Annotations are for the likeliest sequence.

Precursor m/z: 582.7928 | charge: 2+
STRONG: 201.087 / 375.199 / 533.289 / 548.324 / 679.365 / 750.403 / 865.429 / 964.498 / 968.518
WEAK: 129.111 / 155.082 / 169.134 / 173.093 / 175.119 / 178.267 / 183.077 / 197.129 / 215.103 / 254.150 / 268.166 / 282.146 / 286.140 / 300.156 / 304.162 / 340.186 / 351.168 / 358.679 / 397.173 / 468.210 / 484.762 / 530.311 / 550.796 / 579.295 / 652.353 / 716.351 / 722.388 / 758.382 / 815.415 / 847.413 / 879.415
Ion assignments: 173.093: b(2)+; 175.119: y(1)+; 155.082: b(2)-H2O+; 716.351: y(6)+; 550.796: precursor-CH4SO++; 652.353: y(6)-CH4SO+; 268.166: b(3)-H2O+; 358.679: y(6)++; 815.415: y(7)-CH4SO+; 579.295: y(5)+; 879.415: y(7)+
Leading candidate: ATLYHLSM[+15.9949]GR (prob. 90%)
Modified residues: oxidation on M8; Molecular formula: C50H81N15O15S; Monoisotopic mass: 1163.5757 Da; Precursor error: -4.0 ppm; Measured neutral mass: 1163.571 Da; Residues the ladder does not order: A1-T2, L6-G9

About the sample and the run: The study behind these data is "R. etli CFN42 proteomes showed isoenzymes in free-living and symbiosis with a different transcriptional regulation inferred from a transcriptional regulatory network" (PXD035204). Material from Rhizobium etli CFN 42 was analysed. Comparative proteomics of Rhizobium etli CFN42 grown free-living for 6 h in ammonium-succinate minimal medium versus bacteroids isolated from Phaseolus vulgaris nodules at 18 days post-inoculation. Protein profiles were used to identify condition-specific isoenzymes and to infer transcriptional regulatory networks for each state. Cells lysed in urea/CHAPS, reduced, alkylated with IAA, ethanol-precipitated, lysines chemically acetylated, trypsin-digested, SDC removed; nano-LC-MS/MS on Orbitrap, MaxQuant label-free identification. Recorded for this sample: strain: CFN42; material: free-living cells; setting: free-living culture; time: 6 h growth; medium: minimal medium with ammonium chloride and succinate. Enzyme: trypsin. How were the spectra acquired? On LTQ, using HCD.